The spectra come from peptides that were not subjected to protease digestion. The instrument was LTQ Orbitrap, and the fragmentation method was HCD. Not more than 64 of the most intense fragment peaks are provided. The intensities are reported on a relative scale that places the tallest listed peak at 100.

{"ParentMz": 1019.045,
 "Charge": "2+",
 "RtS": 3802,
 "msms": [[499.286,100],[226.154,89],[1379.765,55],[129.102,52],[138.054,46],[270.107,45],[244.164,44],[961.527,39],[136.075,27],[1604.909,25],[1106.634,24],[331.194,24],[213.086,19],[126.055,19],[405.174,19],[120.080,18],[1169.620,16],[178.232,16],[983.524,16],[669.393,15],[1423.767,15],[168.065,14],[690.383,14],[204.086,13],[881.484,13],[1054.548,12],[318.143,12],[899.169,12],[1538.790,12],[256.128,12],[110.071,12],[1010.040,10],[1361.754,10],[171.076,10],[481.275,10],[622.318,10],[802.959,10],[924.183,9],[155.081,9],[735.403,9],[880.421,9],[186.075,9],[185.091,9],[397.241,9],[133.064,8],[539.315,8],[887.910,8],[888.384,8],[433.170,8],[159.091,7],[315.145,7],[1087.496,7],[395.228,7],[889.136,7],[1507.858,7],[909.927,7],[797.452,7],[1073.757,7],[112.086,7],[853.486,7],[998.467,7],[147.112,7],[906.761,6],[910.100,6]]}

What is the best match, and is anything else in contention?
DPGYPKPISVWQGIPASPK (confidence 99%)

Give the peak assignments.
y1-18 = 129.10; imm. Y = 136.08; y1 = 147.11; PG internal = 155.08; imm. W = 159.09; a2 = 185.09; b2 = 213.09; y2-18 = 226.15; y2 = 244.16; PAS internal = 256.13; b3 = 270.11; WQ internal = 315.15; PGY internal = 318.14; y3 = 331.19; PISV internal = 397.24; a4 = 405.17; b4 = 433.17; y5-18 = 481.28; y5 = 499.29; y7 = 669.39; y13^2 = 690.38; y8 = 797.45; y15^2 = 802.96; y18^2 = 961.53; y9 = 983.52; p-18^2 = 1010.04; b10 = 1054.55; y11 = 1169.62; y13-18 = 1361.75; y13 = 1379.77; y14 = 1507.86; b14 = 1538.79; y15 = 1604.91